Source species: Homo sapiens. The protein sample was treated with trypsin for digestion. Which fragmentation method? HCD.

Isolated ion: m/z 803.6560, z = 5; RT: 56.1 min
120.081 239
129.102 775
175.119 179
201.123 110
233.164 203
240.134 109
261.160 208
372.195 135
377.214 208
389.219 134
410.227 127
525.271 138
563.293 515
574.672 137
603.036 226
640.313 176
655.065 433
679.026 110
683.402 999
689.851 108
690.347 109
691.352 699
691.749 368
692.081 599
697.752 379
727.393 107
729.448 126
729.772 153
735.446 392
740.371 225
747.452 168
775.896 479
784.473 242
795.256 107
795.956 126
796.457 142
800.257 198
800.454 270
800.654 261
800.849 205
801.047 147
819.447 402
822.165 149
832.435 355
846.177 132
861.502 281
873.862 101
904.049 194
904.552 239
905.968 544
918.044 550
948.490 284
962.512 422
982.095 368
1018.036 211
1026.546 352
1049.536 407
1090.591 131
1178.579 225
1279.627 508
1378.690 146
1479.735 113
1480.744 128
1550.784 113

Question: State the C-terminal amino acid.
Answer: Arginine, R.

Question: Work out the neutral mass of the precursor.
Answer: From (m/z − 1.00728) × 5 we get 4013.244 Da.

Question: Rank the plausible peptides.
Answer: TNRLVLLGRNLDKDILKQLFIATVTETEKQWTTR [high, 99%]

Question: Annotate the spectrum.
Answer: 683.402 b12 2+, 691.352 y5, 918.044 b16 2+, 905.968 y15 2+, 563.293 y4, 1279.627 y10, 775.896 y13 2+, 655.065 b17 3+, 962.512 y16 2+, 1049.536 y8, 819.447 y6, 735.446 b19 3+, 697.752 b18 3+, 982.095 b17 2+, 832.435 y14 2+, 1026.546 y17 2+, 948.490 y7, 861.502 b15 2+, 800.454 precursor-NH3 5+ isotope, 800.654 precursor-NH3 5+ 2nd isotope, 784.473 b20 3+, 120.081 immonium F, 740.371 y12 2+, 1178.579 y9, 1018.036 y17-NH3 2+, 261.160 LF internal, 377.214 y3, 800.849 precursor-NH3 5+ 3rd isotope, 233.164 LF-CO internal, 800.257 precursor-NH3 5+, 175.119 y1, 640.313 y10 2+, 747.452 b13 2+, 822.165 b21 3+, 1378.690 y11, 796.457 b14-NH3 2+, 525.271 y8 2+, 574.672 b15 3+, 372.195 b3, 389.219 QLF internal, 1090.591 y18 2+, 1480.744 y12 isotope, 410.227 y6 2+, 795.956 b14-H2O 2+, 1479.735 y12, 1550.784 y13, 201.123 TV internal, 690.347 y11 2+ isotope, 689.851 y11 2+, 727.393 y18 3+

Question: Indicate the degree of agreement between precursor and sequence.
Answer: Theoretical m/z 803.6558; mass error +0.3 ppm.

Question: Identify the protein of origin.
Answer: Zinc-regulated GTPase metalloprotein activator 1A (ZNG1A, Q9BRT8), residues 354 to 387.